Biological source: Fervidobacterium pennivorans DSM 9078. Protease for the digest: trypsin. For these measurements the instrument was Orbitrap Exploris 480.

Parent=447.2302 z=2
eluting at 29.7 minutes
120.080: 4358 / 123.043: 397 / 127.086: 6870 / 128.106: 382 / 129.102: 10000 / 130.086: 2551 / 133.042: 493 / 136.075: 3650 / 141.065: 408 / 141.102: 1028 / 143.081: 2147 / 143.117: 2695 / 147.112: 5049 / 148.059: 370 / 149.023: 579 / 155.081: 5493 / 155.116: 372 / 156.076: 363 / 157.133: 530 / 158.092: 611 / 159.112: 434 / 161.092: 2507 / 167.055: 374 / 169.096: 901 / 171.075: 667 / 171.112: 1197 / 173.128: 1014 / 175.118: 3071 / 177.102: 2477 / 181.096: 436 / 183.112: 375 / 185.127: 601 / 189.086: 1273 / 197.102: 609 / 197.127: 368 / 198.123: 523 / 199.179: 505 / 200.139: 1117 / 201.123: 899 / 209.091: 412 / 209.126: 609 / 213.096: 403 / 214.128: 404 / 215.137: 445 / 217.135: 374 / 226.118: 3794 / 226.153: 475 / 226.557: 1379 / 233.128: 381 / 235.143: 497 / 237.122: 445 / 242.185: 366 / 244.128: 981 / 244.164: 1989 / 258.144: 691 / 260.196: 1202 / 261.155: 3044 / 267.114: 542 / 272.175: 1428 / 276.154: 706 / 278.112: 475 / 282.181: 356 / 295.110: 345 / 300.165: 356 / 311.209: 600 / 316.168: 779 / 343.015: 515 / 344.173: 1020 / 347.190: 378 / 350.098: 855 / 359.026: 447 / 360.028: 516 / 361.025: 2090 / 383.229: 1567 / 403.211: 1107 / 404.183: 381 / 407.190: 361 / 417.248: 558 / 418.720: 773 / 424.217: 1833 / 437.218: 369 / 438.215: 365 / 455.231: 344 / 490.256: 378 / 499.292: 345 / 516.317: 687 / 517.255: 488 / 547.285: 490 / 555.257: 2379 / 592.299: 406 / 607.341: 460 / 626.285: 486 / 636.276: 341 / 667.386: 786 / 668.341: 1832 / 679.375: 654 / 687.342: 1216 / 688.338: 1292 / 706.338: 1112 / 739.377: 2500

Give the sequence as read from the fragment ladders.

The precursor at m/z 447.2302, charge 2+, has a neutral mass of 892.446 Da.

y fragments, read from the C-terminus, starting with one water and one proton (19.018):
y1 147.112: +128.094 = K
y2 261.155: +114.043 = N
y3 424.217: +163.062 = Y
y4 555.257: +131.040 = M
y5 668.341: +113.084 = L/I
y6 739.377: +71.036 = A
End of the y ladder to MH+: 154.08 = possibly G + P

Take a proton (1.007) as the start and read the b series from the N-terminus:
b2 155.081: +154.074 = possibly G + P
b3 226.118: +71.037 = A

These singly charged ions give only part of the sequence: {154.074}ALMYNK. Any L could be I.

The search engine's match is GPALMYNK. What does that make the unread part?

154.074: GP, 154.074 by calculation
Total: 892.448 Da calculated, 892.446 Da from the precursor.

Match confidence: 99%
Annotation:
mz,ion
129.10,y1-18
127.09,a2
155.08,b2
147.11,y1
226.12,b3
136.08,Y immonium
261.16,y2
130.09,y1-17
739.38,y6
555.26,y4
424.22,y3
668.34,y5
244.13,y2-17
316.17,int(ALM)
418.72,y7^2+
198.12,a3
407.19,y3-17
282.18,int(PAL)